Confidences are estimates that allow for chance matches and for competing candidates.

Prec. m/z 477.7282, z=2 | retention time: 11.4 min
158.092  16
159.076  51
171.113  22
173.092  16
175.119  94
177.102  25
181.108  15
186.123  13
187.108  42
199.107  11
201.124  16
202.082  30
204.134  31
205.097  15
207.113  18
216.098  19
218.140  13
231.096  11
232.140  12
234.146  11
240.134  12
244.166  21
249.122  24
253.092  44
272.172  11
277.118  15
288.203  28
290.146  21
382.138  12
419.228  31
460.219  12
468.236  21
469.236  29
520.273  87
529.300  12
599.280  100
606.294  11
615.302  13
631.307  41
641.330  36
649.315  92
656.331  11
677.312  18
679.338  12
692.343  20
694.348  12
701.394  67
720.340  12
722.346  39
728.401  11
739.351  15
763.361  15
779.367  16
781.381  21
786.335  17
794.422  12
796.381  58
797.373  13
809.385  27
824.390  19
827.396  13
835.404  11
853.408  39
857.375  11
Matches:
1) TGFETSQGK, 0.99
Modified residues: none | Formula: C40H63N11O16 | Calculated mass: 953.4454 Da | Precursor mass error: -3.7 ppm | Share of listed intensity explained: 29% | Bonds covered: 6 of 8 | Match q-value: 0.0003 | Observed mass: 953.442 Da | Residues the ladder does not order: S6-Q7, G8-K9
Marked peaks: 649.315 [y6] | 520.273 [y5] | 796.381 [y7] | 159.076 [b2] | 187.108 [y2-NH3] | 631.307 [y6-H2O] | 853.408 [y8] | 204.134 [y2] | 419.228 [y4] | 186.123 [y2-H2O]

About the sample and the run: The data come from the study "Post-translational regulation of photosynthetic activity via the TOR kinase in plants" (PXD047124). Sample origin: Nicotiana benthamiana. Sample details: material: leaf; treatment: biotin labelling; time: 2 h; extract: streptavidin enrichment of biotinylated proteins. The protein sample was treated with trypsin for digestion. Acquisition details: instrument Q Exactive, fragmentation HCD.